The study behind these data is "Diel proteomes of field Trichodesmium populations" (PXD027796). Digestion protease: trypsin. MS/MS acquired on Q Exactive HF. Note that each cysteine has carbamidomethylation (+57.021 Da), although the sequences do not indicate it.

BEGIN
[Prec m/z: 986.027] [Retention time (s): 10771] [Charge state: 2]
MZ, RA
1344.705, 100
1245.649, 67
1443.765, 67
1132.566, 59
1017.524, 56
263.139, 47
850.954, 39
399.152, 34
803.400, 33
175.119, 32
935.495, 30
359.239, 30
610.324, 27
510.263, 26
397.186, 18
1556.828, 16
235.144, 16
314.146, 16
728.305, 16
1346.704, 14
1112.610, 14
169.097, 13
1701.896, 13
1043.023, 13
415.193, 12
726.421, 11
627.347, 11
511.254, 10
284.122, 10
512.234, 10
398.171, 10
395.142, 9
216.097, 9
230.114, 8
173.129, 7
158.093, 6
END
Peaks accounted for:
y1+ +R 175.119
y3+ +AI 359.239
y7+ 803.400
y9+ +TL 1017.524
y10+ +D 1132.566
y11+ +L 1245.649
y12+ +V 1344.705
y13+ +V 1443.765
b3+ +ANQ 314.146
b4+ +T 415.193
b6+ +LV 627.347
b7+ +V 726.421
b4-H2O+ 397.186
b4-NH3+ 398.171
b5-H2O+ 510.263
b5-NH3+ 511.254
b6-NH3+ 610.324
a2+ 158.093
int. TN 216.097
int. QT 230.114
Top hit: ANQTLVVLDTLTNNDAIR
ID confidence: 0.99
Chemical formula: C83H143N25O30
Calculated mass: 1970.0433 Da
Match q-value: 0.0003
Precursor neutral mass: 1970.039 Da
Order taken from the database: A1-Q3, T10-L11, T12-D15, A16-I17